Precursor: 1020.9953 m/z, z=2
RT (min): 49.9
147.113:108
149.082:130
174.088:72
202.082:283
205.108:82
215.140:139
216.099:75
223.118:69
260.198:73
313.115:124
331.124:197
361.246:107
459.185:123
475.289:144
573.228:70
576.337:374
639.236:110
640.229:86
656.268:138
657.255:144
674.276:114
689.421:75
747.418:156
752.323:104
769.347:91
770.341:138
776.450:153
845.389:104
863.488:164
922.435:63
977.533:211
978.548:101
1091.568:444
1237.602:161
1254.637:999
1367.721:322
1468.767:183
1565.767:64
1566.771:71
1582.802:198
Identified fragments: 147.113 = y1; 174.088 = a2; 202.082 = b2; 215.140 = internal TI; 216.099 = internal NT; 260.198 = y2; 313.115 = b3-H2O; 331.124 = b3; 361.246 = y3; 459.185 = b4; 475.289 = y4; 573.228 = b5; 576.337 = y5; 656.268 = b6-H2O; 657.255 = b6-NH3; 674.276 = b6; 689.421 = y6; 769.347 = b7-H2O; 776.450 = y7; 863.488 = y8; 977.533 = y9; 1091.568 = y10; 1237.602 = y11-NH3; 1254.637 = y11; 1367.721 = y12; 1468.767 = y13; 1582.802 = y14
Candidate sequences:
1) NSEQNTIYNNSSITNTIK: 0.99
Elemental formula: C84H137N25O34 | Monoisotopic mass: 2039.9760 Da | Mass error: +0.0 ppm | Share of listed intensity explained: 81% | Bonds covered: 16 of 17 | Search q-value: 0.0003 | Protein: CCAAT-box DNA binding protein subunit B (PF3D7_0618000, C6KT20) | Location: 373-390 | Precursor neutral mass: 2039.976 Da | Stretches of unproven order: N1-S2

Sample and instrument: organism=Plasmodium falciparum 3D7. Conditions of this sample: strain: 3D7. Proteins were digested with trypsin. Fragmentation: HCD; instrument: Q Exactive HF-X.